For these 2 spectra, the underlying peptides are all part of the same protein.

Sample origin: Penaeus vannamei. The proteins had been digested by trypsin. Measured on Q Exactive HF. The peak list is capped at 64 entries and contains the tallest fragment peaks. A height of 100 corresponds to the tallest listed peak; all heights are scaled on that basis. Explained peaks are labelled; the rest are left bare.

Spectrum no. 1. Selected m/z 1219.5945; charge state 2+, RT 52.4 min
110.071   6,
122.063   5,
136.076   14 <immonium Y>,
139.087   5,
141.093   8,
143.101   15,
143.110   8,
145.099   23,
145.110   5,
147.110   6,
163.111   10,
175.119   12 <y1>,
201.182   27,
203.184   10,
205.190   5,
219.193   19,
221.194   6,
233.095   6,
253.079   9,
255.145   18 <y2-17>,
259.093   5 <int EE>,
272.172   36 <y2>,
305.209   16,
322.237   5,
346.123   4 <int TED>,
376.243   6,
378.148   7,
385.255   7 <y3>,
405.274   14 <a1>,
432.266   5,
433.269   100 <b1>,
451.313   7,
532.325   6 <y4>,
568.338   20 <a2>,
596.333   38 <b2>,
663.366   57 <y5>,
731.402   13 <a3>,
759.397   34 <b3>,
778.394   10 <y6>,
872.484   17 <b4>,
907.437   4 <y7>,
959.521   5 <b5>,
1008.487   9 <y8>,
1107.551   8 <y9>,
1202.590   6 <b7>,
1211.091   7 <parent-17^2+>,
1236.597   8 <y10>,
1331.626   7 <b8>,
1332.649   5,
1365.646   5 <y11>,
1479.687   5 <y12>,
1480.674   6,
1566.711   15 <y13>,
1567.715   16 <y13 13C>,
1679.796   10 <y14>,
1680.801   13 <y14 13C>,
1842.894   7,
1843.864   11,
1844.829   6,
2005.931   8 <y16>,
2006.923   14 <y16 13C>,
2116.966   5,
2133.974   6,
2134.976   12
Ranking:
- (+304.21)-QYYLSNEEVTEDMFIPR (0.99)

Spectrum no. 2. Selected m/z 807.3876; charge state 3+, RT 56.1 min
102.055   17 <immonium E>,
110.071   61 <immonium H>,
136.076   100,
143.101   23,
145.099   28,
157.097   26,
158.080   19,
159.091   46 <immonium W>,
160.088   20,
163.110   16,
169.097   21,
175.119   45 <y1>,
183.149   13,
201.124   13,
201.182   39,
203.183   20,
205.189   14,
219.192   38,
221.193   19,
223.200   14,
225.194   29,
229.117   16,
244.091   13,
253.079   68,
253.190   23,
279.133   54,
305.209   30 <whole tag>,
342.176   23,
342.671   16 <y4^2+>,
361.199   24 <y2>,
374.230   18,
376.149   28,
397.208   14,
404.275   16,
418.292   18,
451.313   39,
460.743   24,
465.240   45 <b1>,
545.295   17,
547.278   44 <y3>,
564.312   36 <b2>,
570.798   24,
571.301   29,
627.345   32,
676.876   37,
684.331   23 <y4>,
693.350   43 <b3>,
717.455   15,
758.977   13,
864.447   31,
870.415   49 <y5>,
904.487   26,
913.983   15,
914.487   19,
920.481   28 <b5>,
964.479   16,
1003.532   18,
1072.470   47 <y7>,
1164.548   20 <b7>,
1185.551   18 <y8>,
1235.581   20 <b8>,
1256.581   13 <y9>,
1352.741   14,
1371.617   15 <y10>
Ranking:
- (+304.21)-C(+57.02)VENLEDALSDWHWWR (0.99)

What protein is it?
Prolyl 3-hydroxylase 1 (C7M84_009034, A0A423T7Z1).

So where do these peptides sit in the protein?
CVENLEDALSDWHWWR (51-66), QYYLSNEEVTEDMFIPR (325-341).

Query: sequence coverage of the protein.
33 of 422 residues; coverage 8%.